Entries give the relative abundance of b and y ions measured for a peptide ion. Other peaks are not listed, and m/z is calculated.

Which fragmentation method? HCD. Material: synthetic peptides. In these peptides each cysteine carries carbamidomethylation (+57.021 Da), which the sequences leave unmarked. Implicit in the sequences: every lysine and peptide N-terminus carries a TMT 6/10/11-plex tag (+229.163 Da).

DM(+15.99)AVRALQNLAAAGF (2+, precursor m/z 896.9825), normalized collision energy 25
166.086/40 (y1)
223.108/70 (y2)
294.145/50 (y3)
345.197/180 (b1)
365.182/60 (y4)
436.219/50 (y5)
492.233/20 (b2)
549.303/20 (y6)
563.270/10 (b3)
565.813/30 (b8++)
566.317/20 (y11++)
622.835/50 (b9++)
662.338/30 (b4)
663.346/20 (y7)
679.377/180 (b10++)
714.895/470 (b11++)
750.414/709 (b12++)
785.932/999 (b13++)
814.443/450 (b14++)
818.439/20 (b5)
889.476/260 (b6)
1002.560/20 (b7)
1130.619/30 (b8)
1131.627/30 (y11)
1244.662/10 (b9)
1301.732/10 (y13)
1357.746/30 (b10)
1428.783/20 (b11)
1448.768/40 (y14)

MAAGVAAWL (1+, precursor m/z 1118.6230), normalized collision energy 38
318.181/30 (y2)
361.211/430 (b1)
432.248/470 (b2)
503.285/430 (b3)
559.324/20 (y5)
560.306/999 (b4)
659.375/629 (b5)
730.412/589 (b6)
801.449/250 (b7)
987.528/10 (b8)

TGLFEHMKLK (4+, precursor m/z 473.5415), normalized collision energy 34
331.218/30 (b1)
372.244/190 (y5+++)
376.276/170 (y1)
388.239/220 (b2)
415.258/10 (y6+++)
423.812/519 (y3++)
457.750/190 (b6++)
464.281/20 (y7+++)
468.269/70 (b8+++)
489.333/999 (y4++)
501.323/599 (b3)
505.963/10 (b9+++)
520.983/20 (y9+++)
523.271/10 (b7++)
557.862/500 (y5++)
622.383/170 (y6++)
648.392/350 (b4)
695.918/60 (y7++)
701.899/10 (b8++)
777.434/490 (b5)
780.970/20 (y9++)
846.618/20 (y3)
914.493/20 (b6)
977.658/10 (y4)

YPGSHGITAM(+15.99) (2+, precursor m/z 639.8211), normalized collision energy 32
166.053/140 (y1)
237.090/80 (y2)
338.138/60 (y3)
386.203/230 (b5++)
393.234/110 (b1)
414.714/999 (b6++)
451.222/10 (y4)
471.256/230 (b7++)
521.780/170 (b8++)
547.308/30 (b3)
557.298/140 (b9++)
634.340/170 (b4)
645.302/10 (y6)
771.399/110 (b5)
828.420/120 (b6)
886.409/30 (y9)
941.504/90 (b7)
1042.552/20 (b8)

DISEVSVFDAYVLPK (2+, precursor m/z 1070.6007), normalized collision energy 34
345.197/130 (b1)
376.276/90 (y1)
458.281/90 (b2)
473.328/999 (y2)
545.313/50 (b3)
586.413/220 (y3)
674.356/200 (b4)
685.481/70 (y4)
773.424/200 (b5)
848.544/40 (y5)
860.456/140 (b6)
919.581/80 (y6)
959.525/120 (b7)
1034.608/30 (y7)
1106.593/50 (b8)
1181.677/50 (y8)
1221.620/130 (b9)
1280.745/10 (y9)
1292.657/100 (b10)
1367.777/40 (y10)
1455.720/80 (b11)
1466.846/10 (y11)
1554.789/70 (b12)
1667.873/50 (b13)
1682.920/10 (y13)

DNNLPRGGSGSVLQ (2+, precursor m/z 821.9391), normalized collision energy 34
147.076/859 (y1)
260.160/490 (y2)
345.197/599 (b1)
359.229/20 (y3)
459.240/200 (b2)
498.775/30 (b7++)
527.286/50 (b8++)
570.802/30 (b9++)
573.283/689 (b3)
599.312/120 (b10++)
642.828/939 (b11++)
686.367/979 (b4)
692.363/999 (b12++)
704.357/30 (y8)
748.905/759 (b13++)
860.458/20 (y9)
939.521/70 (b6)
957.511/390 (y10)
1070.595/110 (y11)
1184.638/90 (y12)
1197.617/30 (b10)
1284.649/120 (b11)
1298.681/320 (y13)
1383.718/90 (b12)
1496.802/60 (b13)